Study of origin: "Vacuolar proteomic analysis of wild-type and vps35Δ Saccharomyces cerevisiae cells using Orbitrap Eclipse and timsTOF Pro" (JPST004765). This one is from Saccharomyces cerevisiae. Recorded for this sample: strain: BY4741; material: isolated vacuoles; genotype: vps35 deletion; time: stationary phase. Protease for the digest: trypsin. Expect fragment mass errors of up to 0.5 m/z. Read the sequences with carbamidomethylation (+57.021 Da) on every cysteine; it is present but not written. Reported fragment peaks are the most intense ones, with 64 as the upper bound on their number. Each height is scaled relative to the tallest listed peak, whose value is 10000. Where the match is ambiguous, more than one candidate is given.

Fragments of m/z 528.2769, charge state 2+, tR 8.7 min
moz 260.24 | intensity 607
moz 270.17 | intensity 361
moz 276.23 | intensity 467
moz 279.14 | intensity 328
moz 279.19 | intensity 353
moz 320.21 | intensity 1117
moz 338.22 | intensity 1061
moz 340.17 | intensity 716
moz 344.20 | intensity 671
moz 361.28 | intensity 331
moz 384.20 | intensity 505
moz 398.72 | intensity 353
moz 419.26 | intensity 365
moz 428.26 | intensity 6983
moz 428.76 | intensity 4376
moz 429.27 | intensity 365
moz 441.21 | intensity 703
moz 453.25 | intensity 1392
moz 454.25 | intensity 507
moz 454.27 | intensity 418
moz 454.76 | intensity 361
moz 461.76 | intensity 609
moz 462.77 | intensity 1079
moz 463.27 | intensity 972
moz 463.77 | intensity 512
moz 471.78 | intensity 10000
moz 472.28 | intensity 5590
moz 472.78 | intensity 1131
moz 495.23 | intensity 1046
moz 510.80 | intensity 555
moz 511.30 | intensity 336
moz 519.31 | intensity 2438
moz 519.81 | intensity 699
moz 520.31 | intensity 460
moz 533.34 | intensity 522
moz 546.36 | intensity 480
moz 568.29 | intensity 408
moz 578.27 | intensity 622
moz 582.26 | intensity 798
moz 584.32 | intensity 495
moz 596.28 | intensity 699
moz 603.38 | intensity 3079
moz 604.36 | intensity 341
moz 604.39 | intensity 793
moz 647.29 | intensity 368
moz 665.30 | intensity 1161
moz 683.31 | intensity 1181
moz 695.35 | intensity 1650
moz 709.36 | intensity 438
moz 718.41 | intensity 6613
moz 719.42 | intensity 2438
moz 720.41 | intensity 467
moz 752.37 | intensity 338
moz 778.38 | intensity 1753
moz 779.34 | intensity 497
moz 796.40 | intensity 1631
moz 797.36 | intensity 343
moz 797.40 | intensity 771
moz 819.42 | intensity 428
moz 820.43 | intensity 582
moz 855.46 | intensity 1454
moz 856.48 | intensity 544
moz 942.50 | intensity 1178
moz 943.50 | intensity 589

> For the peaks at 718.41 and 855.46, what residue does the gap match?
A residue mass of 137.06, that of histidine (H), matches the observed gap of 137.05.

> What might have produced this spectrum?
- ISHDGGQTIK	99%

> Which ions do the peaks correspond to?
471.78 [y9^2]; 428.26 [y8^2]; 718.41 [y7]; 603.38 [y6]; 519.31 [precursor-18^2]; 719.42 [y7 13C]; 778.38 [b8-18]; 695.35 [b7]; 796.40 [b8]; 855.46 [y8]; 453.25 [b4]; 942.50 [y9]; 320.21 [b3-18]; 462.77 [y9-18^2]; 338.22 [b3]; 260.24 [y2]; 943.50 [y9 13C]; 856.48 [y8 13C]; 454.25 [b4 13C]; 546.36 [y5]; 797.36 [b8 13C]; 604.36 [y6 13C]; 361.28 [y3]

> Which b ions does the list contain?
b3, b4, b7 and b8.

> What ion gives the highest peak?
The annotation at m/z 471.78 is y9^2, which stands for the last 9 residues (SHDGGQTIK), charge 2+.

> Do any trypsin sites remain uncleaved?
None.